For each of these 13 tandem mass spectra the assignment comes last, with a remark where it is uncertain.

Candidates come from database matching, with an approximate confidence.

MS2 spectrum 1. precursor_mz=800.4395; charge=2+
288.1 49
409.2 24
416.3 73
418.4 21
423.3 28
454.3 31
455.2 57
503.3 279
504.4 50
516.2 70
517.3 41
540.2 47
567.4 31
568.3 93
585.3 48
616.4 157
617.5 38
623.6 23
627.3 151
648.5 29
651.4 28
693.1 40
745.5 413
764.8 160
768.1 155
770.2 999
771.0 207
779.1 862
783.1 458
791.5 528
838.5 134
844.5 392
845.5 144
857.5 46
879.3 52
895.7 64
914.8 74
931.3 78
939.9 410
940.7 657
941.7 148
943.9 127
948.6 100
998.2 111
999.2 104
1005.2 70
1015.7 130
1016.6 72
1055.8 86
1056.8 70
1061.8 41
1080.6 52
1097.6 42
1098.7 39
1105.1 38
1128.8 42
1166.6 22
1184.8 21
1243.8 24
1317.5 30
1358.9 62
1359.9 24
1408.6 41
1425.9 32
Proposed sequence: QLDDLK(carb)VELSQLR
Estimated confidence: 90%
Matched peaks:
288.1 49 y2
409.2 24 n/a
416.3 73 y3
418.4 21 n/a
423.3 28 n/a
454.3 31 b4-H2O
455.2 57 b4-NH3
503.3 279 y4
504.4 50 y4 iso1
516.2 70 n/a
517.3 41 n/a
540.2 47 n/a
567.4 31 b5-H2O
568.3 93 b5-NH3
585.3 48 b5
616.4 157 y5
617.5 38 y5 iso1
623.6 23 n/a
627.3 151 n/a
648.5 29 n/a
651.4 28 n/a
693.1 40 n/a
745.5 413 y6
764.8 160 n/a
768.1 155 n/a
770.2 999 n/a
771.0 207 n/a
779.1 862 n/a
783.1 458 n/a
791.5 528 parent-H2O²⁺
838.5 134 b7-NH3
844.5 392 y7
845.5 144 y7 iso1
857.5 46 n/a
879.3 52 n/a
895.7 64 n/a
914.8 74 n/a
931.3 78 n/a
939.9 410 n/a
940.7 657 n/a
941.7 148 n/a
943.9 127 n/a
948.6 100 n/a
998.2 111 n/a
999.2 104 n/a
1005.2 70 n/a
1015.7 130 y8
1016.6 72 y8 iso1
1055.8 86 n/a
1056.8 70 n/a
1061.8 41 n/a
1080.6 52 b9-NH3
1097.6 42 b9
1098.7 39 n/a
1105.1 38 n/a
1128.8 42 y9
1166.6 22 b10-H2O
1184.8 21 b10
1243.8 24 y10
1317.5 30 n/a
1358.9 62 y11
1359.9 24 y11 iso1
1408.6 41 n/a
1425.9 32 n/a

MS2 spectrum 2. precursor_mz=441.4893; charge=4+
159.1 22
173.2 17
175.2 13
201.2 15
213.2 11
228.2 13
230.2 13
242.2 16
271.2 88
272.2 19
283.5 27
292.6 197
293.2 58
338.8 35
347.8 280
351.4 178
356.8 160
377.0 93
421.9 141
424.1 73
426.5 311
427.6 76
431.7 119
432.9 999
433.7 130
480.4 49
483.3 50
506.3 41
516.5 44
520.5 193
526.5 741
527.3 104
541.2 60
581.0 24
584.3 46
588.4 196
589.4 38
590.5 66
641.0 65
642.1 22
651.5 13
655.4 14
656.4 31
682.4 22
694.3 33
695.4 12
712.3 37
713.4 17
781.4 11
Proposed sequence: RNPDTQWITK(carb)PVHK
Estimated confidence: 90%
Matched peaks:
159.1 22 imm W
173.2 17 n/a
175.2 13 n/a
201.2 15 n/a
213.2 11 n/a
228.2 13 n/a
230.2 13 n/a
242.2 16 n/a
271.2 88 b2
272.2 19 n/a
283.5 27 n/a
292.6 197 b5²⁺
293.2 58 n/a
338.8 35 n/a
347.8 280 n/a
351.4 178 y8³⁺ or b3-NH3
356.8 160 b6²⁺
377.0 93 y6²⁺
421.9 141 n/a
424.1 73 n/a
426.5 311 n/a
427.6 76 n/a
431.7 119 n/a
432.9 999 y7²⁺
433.7 130 n/a
480.4 49 y4
483.3 50 b4
506.3 41 b8²⁺
516.5 44 n/a
520.5 193 n/a
526.5 741 y8²⁺
527.3 104 n/a
541.2 60 n/a
581.0 24 n/a
584.3 46 b5
588.4 196 n/a
589.4 38 n/a
590.5 66 y9²⁺
641.0 65 y10²⁺
642.1 22 n/a
651.5 13 n/a
655.4 14 n/a
656.4 31 n/a
682.4 22 n/a
694.3 33 b6-H2O
695.4 12 b6-H2O iso1
712.3 37 b6
713.4 17 b6 iso1
781.4 11 n/a

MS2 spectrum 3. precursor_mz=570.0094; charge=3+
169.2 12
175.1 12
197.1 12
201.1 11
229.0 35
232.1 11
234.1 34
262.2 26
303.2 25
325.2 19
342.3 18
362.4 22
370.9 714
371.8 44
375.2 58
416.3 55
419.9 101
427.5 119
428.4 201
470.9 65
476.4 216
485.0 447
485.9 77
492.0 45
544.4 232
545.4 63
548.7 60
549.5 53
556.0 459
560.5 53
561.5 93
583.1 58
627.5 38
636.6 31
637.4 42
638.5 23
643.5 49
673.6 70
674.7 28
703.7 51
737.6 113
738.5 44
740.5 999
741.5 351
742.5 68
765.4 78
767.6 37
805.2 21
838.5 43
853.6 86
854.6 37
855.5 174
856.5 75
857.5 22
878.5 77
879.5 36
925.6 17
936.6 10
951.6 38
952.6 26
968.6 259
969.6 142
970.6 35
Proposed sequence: VEIKDVK(carb)LPVQLQR
Estimated confidence: 85%
Matched peaks:
169.2 12 n/a
175.1 12 y1
197.1 12 n/a
201.1 11 n/a
229.0 35 n/a
232.1 11 n/a
234.1 34 n/a
262.2 26 n/a
303.2 25 y2
325.2 19 n/a
342.3 18 b3
362.4 22 n/a
370.9 714 y6²⁺
371.8 44 n/a
375.2 58 n/a
416.3 55 y3
419.9 101 n/a
427.5 119 y7²⁺
428.4 201 b7²⁺
470.9 65 n/a
476.4 216 n/a
485.0 447 b8²⁺
485.9 77 n/a
492.0 45 n/a
544.4 232 y4
545.4 63 y4 iso1
548.7 60 n/a
549.5 53 n/a
556.0 459 n/a
560.5 53 n/a
561.5 93 n/a
583.1 58 b10²⁺
627.5 38 n/a
636.6 31 n/a
637.4 42 n/a
638.5 23 n/a
643.5 49 y5
673.6 70 n/a
674.7 28 n/a
703.7 51 n/a
737.6 113 n/a
738.5 44 n/a
740.5 999 y6
741.5 351 y6 iso1
742.5 68 n/a
765.4 78 n/a
767.6 37 b13²⁺
805.2 21 y13²⁺
838.5 43 b7-NH3
853.6 86 y7
854.6 37 y7 iso1
855.5 174 b7
856.5 75 b7 iso1
857.5 22 n/a
878.5 77 n/a
879.5 36 n/a
925.6 17 n/a
936.6 10 n/a
951.6 38 b8-NH3
952.6 26 b8-NH3 iso1
968.6 259 b8
969.6 142 b8 iso1
970.6 35 n/a

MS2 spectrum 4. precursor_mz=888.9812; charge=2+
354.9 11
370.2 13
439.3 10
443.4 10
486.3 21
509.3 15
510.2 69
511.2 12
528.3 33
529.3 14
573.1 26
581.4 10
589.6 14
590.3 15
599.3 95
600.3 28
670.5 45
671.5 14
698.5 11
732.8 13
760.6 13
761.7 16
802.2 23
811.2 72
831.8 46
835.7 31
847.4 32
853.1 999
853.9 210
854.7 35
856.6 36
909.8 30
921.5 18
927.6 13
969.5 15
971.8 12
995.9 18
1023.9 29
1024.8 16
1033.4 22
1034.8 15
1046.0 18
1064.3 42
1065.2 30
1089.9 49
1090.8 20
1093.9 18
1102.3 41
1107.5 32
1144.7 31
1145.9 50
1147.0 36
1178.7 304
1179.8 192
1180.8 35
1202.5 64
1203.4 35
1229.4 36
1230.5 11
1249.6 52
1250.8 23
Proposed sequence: (carb)-IVGGSAAPPGAWPWLVR
Estimated confidence: 85%
Matched peaks:
354.9 11 n/a
370.2 13 n/a
439.3 10 n/a
443.4 10 n/a
486.3 21 n/a
509.3 15 n/a
510.2 69 b6-H2O
511.2 12 b6-H2O iso1
528.3 33 b6
529.3 14 b6 iso1
573.1 26 n/a
581.4 10 n/a
589.6 14 n/a
590.3 15 n/a
599.3 95 b7
600.3 28 b7 iso1
670.5 45 y5
671.5 14 y5 iso1
698.5 11 n/a
732.8 13 n/a
760.6 13 n/a
761.7 16 n/a
802.2 23 n/a
811.2 72 n/a
831.8 46 n/a
835.7 31 n/a
847.4 32 n/a
853.1 999 n/a
853.9 210 n/a
854.7 35 n/a
856.6 36 y6
909.8 30 n/a
921.5 18 b11
927.6 13 n/a
969.5 15 n/a
971.8 12 n/a
995.9 18 n/a
1023.9 29 n/a
1024.8 16 n/a
1033.4 22 n/a
1034.8 15 n/a
1046.0 18 n/a
1064.3 42 n/a
1065.2 30 n/a
1089.9 49 n/a
1090.8 20 n/a
1093.9 18 n/a
1102.3 41 n/a
1107.5 32 b12
1144.7 31 n/a
1145.9 50 n/a
1147.0 36 n/a
1178.7 304 y10
1179.8 192 y10 iso1
1180.8 35 n/a
1202.5 64 n/a
1203.4 35 n/a
1229.4 36 n/a
1230.5 11 n/a
1249.6 52 y11
1250.8 23 y11 iso1

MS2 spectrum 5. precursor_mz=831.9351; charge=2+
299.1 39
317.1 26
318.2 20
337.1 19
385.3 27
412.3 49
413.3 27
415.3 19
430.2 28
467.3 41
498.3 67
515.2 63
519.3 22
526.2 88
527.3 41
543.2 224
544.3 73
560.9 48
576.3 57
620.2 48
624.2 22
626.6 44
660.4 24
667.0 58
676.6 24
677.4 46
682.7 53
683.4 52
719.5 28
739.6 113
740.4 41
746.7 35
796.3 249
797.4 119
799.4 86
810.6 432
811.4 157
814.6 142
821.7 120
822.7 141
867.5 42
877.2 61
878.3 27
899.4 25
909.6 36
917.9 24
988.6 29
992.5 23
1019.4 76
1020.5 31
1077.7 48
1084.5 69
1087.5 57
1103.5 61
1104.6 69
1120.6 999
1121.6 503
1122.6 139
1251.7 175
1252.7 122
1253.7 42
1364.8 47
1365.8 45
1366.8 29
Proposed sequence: GQILMPNIGYGSNK(carb)K
Estimated confidence: 70%
Could also be: GQILMPNIGYGSNKK(carb) (confidence 15%)
Matched peaks, taking the likeliest candidate:
299.1 39 b3
317.1 26 n/a
318.2 20 n/a
337.1 19 n/a
385.3 27 n/a
412.3 49 b4
413.3 27 n/a
415.3 19 y3-NH3
430.2 28 n/a
467.3 41 n/a
498.3 67 n/a
515.2 63 a5
519.3 22 y4
526.2 88 b5-NH3
527.3 41 b5-NH3 iso1
543.2 224 b5
544.3 73 b5 iso1
560.9 48 y10²⁺
576.3 57 y5
620.2 48 n/a
624.2 22 n/a
626.6 44 n/a
660.4 24 n/a
667.0 58 n/a
676.6 24 n/a
677.4 46 n/a
682.7 53 n/a
683.4 52 n/a
719.5 28 n/a
739.6 113 y13²⁺ or y6
740.4 41 n/a
746.7 35 n/a
796.3 249 y7
797.4 119 y7 iso1
799.4 86 n/a
810.6 432 n/a
811.4 157 n/a
814.6 142 n/a
821.7 120 n/a
822.7 141 parent-H2O²⁺
867.5 42 b8
877.2 61 n/a
878.3 27 n/a
899.4 25 n/a
909.6 36 y8
917.9 24 n/a
988.6 29 n/a
992.5 23 n/a
1019.4 76 n/a
1020.5 31 n/a
1077.7 48 n/a
1084.5 69 n/a
1087.5 57 b10
1103.5 61 y10-NH3
1104.6 69 n/a
1120.6 999 y10
1121.6 503 y10 iso1
1122.6 139 n/a
1251.7 175 y11
1252.7 122 y11 iso1
1253.7 42 n/a
1364.8 47 y12
1365.8 45 y12 iso1
1366.8 29 n/a

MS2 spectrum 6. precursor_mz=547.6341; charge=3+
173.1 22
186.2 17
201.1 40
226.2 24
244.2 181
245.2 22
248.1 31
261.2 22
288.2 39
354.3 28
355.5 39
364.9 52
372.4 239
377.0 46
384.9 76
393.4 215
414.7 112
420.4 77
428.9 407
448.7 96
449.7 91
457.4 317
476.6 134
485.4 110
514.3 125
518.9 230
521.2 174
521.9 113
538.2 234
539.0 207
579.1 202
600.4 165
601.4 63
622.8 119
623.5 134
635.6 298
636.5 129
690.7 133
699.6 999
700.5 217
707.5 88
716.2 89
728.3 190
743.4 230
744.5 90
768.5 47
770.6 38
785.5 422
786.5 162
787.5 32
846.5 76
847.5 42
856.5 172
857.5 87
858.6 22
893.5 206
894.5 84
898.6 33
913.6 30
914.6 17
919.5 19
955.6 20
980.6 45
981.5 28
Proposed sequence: RPK(carb)NFGIGQDIQPK
Estimated confidence: 55%
Could also be: (carb)-RPKNFGIGQDIQPK (confidence 35%)
Matched peaks, taking the likeliest candidate:
173.1 22 n/a
186.2 17 n/a
201.1 40 n/a
226.2 24 n/a
244.2 181 y2
245.2 22 n/a
248.1 31 n/a
261.2 22 n/a
288.2 39 n/a
354.3 28 n/a
355.5 39 n/a
364.9 52 y6²⁺
372.4 239 b6²⁺ or y3
377.0 46 n/a
384.9 76 n/a
393.4 215 y7²⁺
414.7 112 n/a
420.4 77 n/a
428.9 407 b7²⁺
448.7 96 n/a
449.7 91 n/a
457.4 317 b8²⁺
476.6 134 n/a
485.4 110 y4
514.3 125 n/a
518.9 230 n/a
521.2 174 b9²⁺ or b4-H2O
521.9 113 n/a
538.2 234 n/a
539.0 207 n/a
579.1 202 b10²⁺
600.4 165 y5
601.4 63 y5 iso1
622.8 119 n/a
623.5 134 n/a
635.6 298 b11²⁺
636.5 129 n/a
690.7 133 n/a
699.6 999 b12²⁺
700.5 217 n/a
707.5 88 n/a
716.2 89 n/a
728.3 190 y6
743.4 230 b6
744.5 90 b6 iso1
768.5 47 n/a
770.6 38 n/a
785.5 422 y7
786.5 162 y7 iso1
787.5 32 n/a
846.5 76 n/a
847.5 42 n/a
856.5 172 b7
857.5 87 b7 iso1
858.6 22 n/a
893.5 206 n/a
894.5 84 n/a
898.6 33 y8
913.6 30 b8
914.6 17 b8 iso1
919.5 19 n/a
955.6 20 y9
980.6 45 n/a
981.5 28 n/a

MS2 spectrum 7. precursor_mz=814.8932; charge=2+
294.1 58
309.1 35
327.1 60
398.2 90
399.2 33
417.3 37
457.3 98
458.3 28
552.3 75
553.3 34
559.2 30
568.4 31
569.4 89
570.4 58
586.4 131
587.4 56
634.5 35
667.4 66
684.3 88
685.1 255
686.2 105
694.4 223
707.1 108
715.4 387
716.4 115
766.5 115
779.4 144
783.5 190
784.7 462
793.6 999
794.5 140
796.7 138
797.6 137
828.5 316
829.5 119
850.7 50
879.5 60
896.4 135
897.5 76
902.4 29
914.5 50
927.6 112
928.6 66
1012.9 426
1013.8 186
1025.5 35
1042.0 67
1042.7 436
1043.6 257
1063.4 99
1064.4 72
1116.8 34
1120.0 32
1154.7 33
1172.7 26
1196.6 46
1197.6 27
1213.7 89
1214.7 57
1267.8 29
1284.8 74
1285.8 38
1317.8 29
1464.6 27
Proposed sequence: ESQAK(carb)DVIEEYFK
Estimated confidence: 90%
Matched peaks:
294.1 58 y2
309.1 35 n/a
327.1 60 b3-H2O
398.2 90 b4-H2O
399.2 33 n/a
417.3 37 n/a
457.3 98 y3
458.3 28 y3 iso1
552.3 75 n/a
553.3 34 n/a
559.2 30 n/a
568.4 31 y4-H2O
569.4 89 b5-H2O or y4-NH3
570.4 58 n/a
586.4 131 y4
587.4 56 n/a
634.5 35 n/a
667.4 66 n/a
684.3 88 b6-H2O
685.1 255 n/a
686.2 105 n/a
694.4 223 n/a
707.1 108 y11²⁺
715.4 387 y5
716.4 115 y5 iso1
766.5 115 n/a
779.4 144 n/a
783.5 190 b7-H2O
784.7 462 n/a
793.6 999 n/a
794.5 140 n/a
796.7 138 n/a
797.6 137 n/a
828.5 316 y6
829.5 119 y6 iso1
850.7 50 n/a
879.5 60 n/a
896.4 135 n/a
897.5 76 n/a
902.4 29 n/a
914.5 50 b8
927.6 112 y7
928.6 66 y7 iso1
1012.9 426 n/a
1013.8 186 n/a
1025.5 35 n/a
1042.0 67 n/a
1042.7 436 y8
1043.6 257 b9
1063.4 99 n/a
1064.4 72 n/a
1116.8 34 n/a
1120.0 32 n/a
1154.7 33 b10-H2O
1172.7 26 b10
1196.6 46 y9-NH3
1197.6 27 y9-NH3 iso1
1213.7 89 y9
1214.7 57 y9 iso1
1267.8 29 n/a
1284.8 74 y10
1285.8 38 y10 iso1
1317.8 29 b11-H2O
1464.6 27 n/a

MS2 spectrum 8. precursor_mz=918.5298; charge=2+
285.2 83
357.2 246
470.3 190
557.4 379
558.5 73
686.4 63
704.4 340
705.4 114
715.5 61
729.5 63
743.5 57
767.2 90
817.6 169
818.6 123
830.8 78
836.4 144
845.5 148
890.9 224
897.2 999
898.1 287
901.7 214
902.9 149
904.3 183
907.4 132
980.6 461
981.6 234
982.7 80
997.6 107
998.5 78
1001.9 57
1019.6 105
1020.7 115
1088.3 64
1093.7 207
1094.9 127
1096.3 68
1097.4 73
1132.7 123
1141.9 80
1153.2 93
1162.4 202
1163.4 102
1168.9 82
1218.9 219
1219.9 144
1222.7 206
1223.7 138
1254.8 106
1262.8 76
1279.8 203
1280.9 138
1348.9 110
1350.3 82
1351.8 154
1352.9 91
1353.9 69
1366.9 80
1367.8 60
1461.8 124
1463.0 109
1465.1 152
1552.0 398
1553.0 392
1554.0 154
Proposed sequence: IK(carb)SLEEIYLFSLPIK
Estimated confidence: 75%
Could also be: (carb)-IKSLEEIYLFSLPIK (confidence 15%)
Matched peaks, taking the likeliest candidate:
285.2 83 b2
357.2 246 y3
470.3 190 y4
557.4 379 y5
558.5 73 y5 iso1
686.4 63 y6-H2O
704.4 340 y6
705.4 114 y6 iso1
715.5 61 a6
729.5 63 n/a
743.5 57 b6
767.2 90 n/a
817.6 169 y7
818.6 123 n/a
830.8 78 n/a
836.4 144 n/a
845.5 148 b14²⁺
890.9 224 n/a
897.2 999 n/a
898.1 287 n/a
901.7 214 n/a
902.9 149 n/a
904.3 183 n/a
907.4 132 n/a
980.6 461 y8
981.6 234 y8 iso1
982.7 80 n/a
997.6 107 n/a
998.5 78 n/a
1001.9 57 n/a
1019.6 105 b8
1020.7 115 n/a
1088.3 64 n/a
1093.7 207 y9
1094.9 127 n/a
1096.3 68 n/a
1097.4 73 n/a
1132.7 123 b9
1141.9 80 n/a
1153.2 93 n/a
1162.4 202 n/a
1163.4 102 n/a
1168.9 82 n/a
1218.9 219 n/a
1219.9 144 n/a
1222.7 206 y10
1223.7 138 y10 iso1
1254.8 106 n/a
1262.8 76 b10-NH3
1279.8 203 b10
1280.9 138 b10 iso1
1348.9 110 n/a
1350.3 82 n/a
1351.8 154 y11
1352.9 91 y11 iso1
1353.9 69 n/a
1366.9 80 b11
1367.8 60 b11 iso1
1461.8 124 b12-H2O
1463.0 109 b12-H2O iso1
1465.1 152 n/a
1552.0 398 y13
1553.0 392 y13 iso1
1554.0 154 n/a

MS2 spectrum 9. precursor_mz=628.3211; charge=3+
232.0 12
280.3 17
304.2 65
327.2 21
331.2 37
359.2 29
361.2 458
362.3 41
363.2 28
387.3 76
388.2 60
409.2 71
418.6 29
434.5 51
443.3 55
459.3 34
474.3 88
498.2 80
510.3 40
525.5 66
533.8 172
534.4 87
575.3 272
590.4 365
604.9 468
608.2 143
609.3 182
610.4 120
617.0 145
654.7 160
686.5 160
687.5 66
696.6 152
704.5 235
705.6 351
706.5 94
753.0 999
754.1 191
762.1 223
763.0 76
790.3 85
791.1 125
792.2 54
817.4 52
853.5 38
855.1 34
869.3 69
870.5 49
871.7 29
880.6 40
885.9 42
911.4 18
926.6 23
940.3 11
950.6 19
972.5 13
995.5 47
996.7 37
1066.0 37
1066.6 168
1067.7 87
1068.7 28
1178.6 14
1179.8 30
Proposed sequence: no confident match

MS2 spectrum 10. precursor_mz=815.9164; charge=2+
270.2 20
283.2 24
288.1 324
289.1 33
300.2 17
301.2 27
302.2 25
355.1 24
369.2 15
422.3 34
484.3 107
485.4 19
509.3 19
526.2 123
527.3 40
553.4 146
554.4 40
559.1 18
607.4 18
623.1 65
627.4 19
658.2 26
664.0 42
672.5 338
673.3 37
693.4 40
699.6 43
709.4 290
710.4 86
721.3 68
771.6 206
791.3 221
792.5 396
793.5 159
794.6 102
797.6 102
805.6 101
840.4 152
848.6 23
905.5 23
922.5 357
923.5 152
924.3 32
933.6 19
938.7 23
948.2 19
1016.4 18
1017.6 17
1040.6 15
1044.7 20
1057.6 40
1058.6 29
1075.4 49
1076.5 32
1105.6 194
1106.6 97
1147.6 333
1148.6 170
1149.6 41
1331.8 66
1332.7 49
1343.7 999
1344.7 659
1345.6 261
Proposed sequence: (cam)-GGKPEPPAMPQPVPTA
Estimated confidence: 60%
Could also be: GGK(cam)PEPPAMPQPVPTA (confidence 10%)
Matched peaks, taking the likeliest candidate:
270.2 20 y3-H2O
283.2 24 b3-NH3
288.1 324 y3
289.1 33 n/a
300.2 17 b3
301.2 27 n/a
302.2 25 n/a
355.1 24 n/a
369.2 15 n/a
422.3 34 n/a
484.3 107 y5
485.4 19 y5 iso1
509.3 19 b5-NH3
526.2 123 b5
527.3 40 b5 iso1
553.4 146 n/a
554.4 40 n/a
559.1 18 n/a
607.4 18 n/a
623.1 65 n/a
627.4 19 n/a
658.2 26 n/a
664.0 42 n/a
672.5 338 b13²⁺
673.3 37 n/a
693.4 40 n/a
699.6 43 n/a
709.4 290 y7
710.4 86 y7 iso1
721.3 68 n/a
771.6 206 b15²⁺
791.3 221 b8
792.5 396 n/a
793.5 159 n/a
794.6 102 n/a
797.6 102 n/a
805.6 101 n/a
840.4 152 y8
848.6 23 n/a
905.5 23 b9-NH3
922.5 357 b9
923.5 152 b9 iso1
924.3 32 n/a
933.6 19 n/a
938.7 23 n/a
948.2 19 n/a
1016.4 18 n/a
1017.6 17 n/a
1040.6 15 n/a
1044.7 20 n/a
1057.6 40 n/a
1058.6 29 n/a
1075.4 49 n/a
1076.5 32 n/a
1105.6 194 y11
1106.6 97 y11 iso1
1147.6 333 b11
1148.6 170 b11 iso1
1149.6 41 n/a
1331.8 66 n/a
1332.7 49 n/a
1343.7 999 b13
1344.7 659 b13 iso1
1345.6 261 n/a

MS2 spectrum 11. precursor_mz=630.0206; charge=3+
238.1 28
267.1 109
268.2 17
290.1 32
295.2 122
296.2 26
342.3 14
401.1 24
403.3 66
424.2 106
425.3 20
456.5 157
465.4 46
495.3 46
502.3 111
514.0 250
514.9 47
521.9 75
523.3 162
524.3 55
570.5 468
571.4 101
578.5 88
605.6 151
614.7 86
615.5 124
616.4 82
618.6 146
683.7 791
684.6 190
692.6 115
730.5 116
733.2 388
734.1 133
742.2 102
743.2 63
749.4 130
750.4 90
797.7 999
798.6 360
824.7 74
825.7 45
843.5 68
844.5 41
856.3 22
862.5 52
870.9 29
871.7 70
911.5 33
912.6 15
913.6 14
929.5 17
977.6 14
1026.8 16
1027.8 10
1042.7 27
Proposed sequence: FFEVILIDPFHK(carb)AIR
Estimated confidence: 80%
Matched peaks:
238.1 28 n/a
267.1 109 a2
268.2 17 n/a
290.1 32 n/a
295.2 122 b2
296.2 26 n/a
342.3 14 n/a
401.1 24 n/a
403.3 66 n/a
424.2 106 b3
425.3 20 b3 iso1
456.5 157 y7²⁺
465.4 46 n/a
495.3 46 a4
502.3 111 n/a
514.0 250 y8²⁺
514.9 47 n/a
521.9 75 n/a
523.3 162 b4
524.3 55 b4 iso1
570.5 468 y9²⁺
571.4 101 n/a
578.5 88 n/a
605.6 151 n/a
614.7 86 n/a
615.5 124 n/a
616.4 82 n/a
618.6 146 n/a
683.7 791 y11²⁺
684.6 190 n/a
692.6 115 n/a
730.5 116 n/a
733.2 388 y12²⁺
734.1 133 n/a
742.2 102 n/a
743.2 63 n/a
749.4 130 b6
750.4 90 n/a
797.7 999 y13²⁺
798.6 360 n/a
824.7 74 n/a
825.7 45 n/a
843.5 68 n/a
844.5 41 n/a
856.3 22 n/a
862.5 52 b7
870.9 29 y14²⁺
871.7 70 n/a
911.5 33 y7
912.6 15 y7 iso1
913.6 14 n/a
929.5 17 n/a
977.6 14 b8
1026.8 16 n/a
1027.8 10 n/a
1042.7 27 n/a

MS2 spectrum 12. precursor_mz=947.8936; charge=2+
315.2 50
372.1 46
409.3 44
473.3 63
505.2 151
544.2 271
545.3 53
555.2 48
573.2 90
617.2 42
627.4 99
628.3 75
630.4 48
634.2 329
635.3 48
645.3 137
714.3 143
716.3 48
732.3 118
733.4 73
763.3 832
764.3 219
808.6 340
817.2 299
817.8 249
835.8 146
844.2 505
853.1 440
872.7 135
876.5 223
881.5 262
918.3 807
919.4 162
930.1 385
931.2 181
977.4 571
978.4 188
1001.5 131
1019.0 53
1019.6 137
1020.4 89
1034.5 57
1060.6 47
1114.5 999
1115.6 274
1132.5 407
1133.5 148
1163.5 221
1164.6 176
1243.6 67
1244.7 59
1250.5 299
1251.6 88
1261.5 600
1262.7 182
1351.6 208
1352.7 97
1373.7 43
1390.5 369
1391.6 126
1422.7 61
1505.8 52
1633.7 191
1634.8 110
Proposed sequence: (cam)-TAENATSGETLEENEAGD
Estimated confidence: 45%
Could also be: TAE(cam)NATSGETLEENEAGD (confidence 20%)
Matched peaks, taking the likeliest candidate:
315.2 50 n/a
372.1 46 n/a
409.3 44 n/a
473.3 63 b4
505.2 151 y5
544.2 271 b5
545.3 53 b5 iso1
555.2 48 n/a
573.2 90 n/a
617.2 42 n/a
627.4 99 b6-H2O
628.3 75 n/a
630.4 48 n/a
634.2 329 y6
635.3 48 y6 iso1
645.3 137 b6
714.3 143 b7-H2O
716.3 48 n/a
732.3 118 b7
733.4 73 b7 iso1
763.3 832 y7
764.3 219 y7 iso1
808.6 340 n/a
817.2 299 n/a
817.8 249 n/a
835.8 146 n/a
844.2 505 n/a
853.1 440 n/a
872.7 135 n/a
876.5 223 y8
881.5 262 n/a
918.3 807 b9
919.4 162 b9 iso1
930.1 385 n/a
931.2 181 n/a
977.4 571 y9
978.4 188 y9 iso1
1001.5 131 b10-H2O
1019.0 53 n/a
1019.6 137 b10
1020.4 89 n/a
1034.5 57 n/a
1060.6 47 n/a
1114.5 999 b11-H2O
1115.6 274 b11-H2O iso1
1132.5 407 b11
1133.5 148 b11 iso1
1163.5 221 y11
1164.6 176 y11 iso1
1243.6 67 b12-H2O
1244.7 59 n/a
1250.5 299 y12
1251.6 88 y12 iso1
1261.5 600 b12
1262.7 182 b12 iso1
1351.6 208 y13
1352.7 97 y13 iso1
1373.7 43 b13-NH3
1390.5 369 b13
1391.6 126 b13 iso1
1422.7 61 y14
1505.8 52 n/a
1633.7 191 b15
1634.8 110 b15 iso1

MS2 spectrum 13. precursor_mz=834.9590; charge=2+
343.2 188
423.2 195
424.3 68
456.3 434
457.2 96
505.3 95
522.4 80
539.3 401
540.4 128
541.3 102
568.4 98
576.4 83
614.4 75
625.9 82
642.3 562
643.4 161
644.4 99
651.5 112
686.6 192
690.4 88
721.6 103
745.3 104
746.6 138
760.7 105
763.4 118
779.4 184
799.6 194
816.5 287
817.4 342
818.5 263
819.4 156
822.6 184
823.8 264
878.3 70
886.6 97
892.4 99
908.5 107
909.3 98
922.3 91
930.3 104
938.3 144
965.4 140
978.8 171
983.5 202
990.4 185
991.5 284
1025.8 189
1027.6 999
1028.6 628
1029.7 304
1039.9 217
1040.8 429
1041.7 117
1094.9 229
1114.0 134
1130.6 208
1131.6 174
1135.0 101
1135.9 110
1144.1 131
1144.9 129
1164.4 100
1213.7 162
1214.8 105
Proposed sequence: (carb)-WLLWPMLFPVAPR
Estimated confidence: 90%
Matched peaks:
343.2 188 b2 or y3
423.2 195 n/a
424.3 68 n/a
456.3 434 b3
457.2 96 b3 iso1
505.3 95 n/a
522.4 80 y5-NH3
539.3 401 y5
540.4 128 y5 iso1
541.3 102 n/a
568.4 98 n/a
576.4 83 n/a
614.4 75 a4
625.9 82 n/a
642.3 562 b4
643.4 161 b4 iso1
644.4 99 n/a
651.5 112 n/a
686.6 192 y6
690.4 88 n/a
721.6 103 n/a
745.3 104 n/a
746.6 138 n/a
760.7 105 n/a
763.4 118 n/a
779.4 184 n/a
799.6 194 y7
816.5 287 n/a
817.4 342 n/a
818.5 263 n/a
819.4 156 n/a
822.6 184 n/a
823.8 264 n/a
878.3 70 n/a
886.6 97 n/a
892.4 99 n/a
908.5 107 n/a
909.3 98 n/a
922.3 91 n/a
930.3 104 n/a
938.3 144 n/a
965.4 140 n/a
978.8 171 n/a
983.5 202 b7
990.4 185 n/a
991.5 284 n/a
1025.8 189 n/a
1027.6 999 y9
1028.6 628 y9 iso1
1029.7 304 n/a
1039.9 217 n/a
1040.8 429 n/a
1041.7 117 n/a
1094.9 229 n/a
1114.0 134 n/a
1130.6 208 b8
1131.6 174 b8 iso1
1135.0 101 n/a
1135.9 110 n/a
1144.1 131 n/a
1144.9 129 n/a
1164.4 100 n/a
1213.7 162 y10
1214.8 105 y10 iso1

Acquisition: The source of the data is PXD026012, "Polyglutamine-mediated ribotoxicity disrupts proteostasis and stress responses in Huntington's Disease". Species in the dataset: Homo sapiens and Mus musculus. Proteolytic enzyme: trypsin. Fragment masses are of low resolution, good to about 0.5 m/z.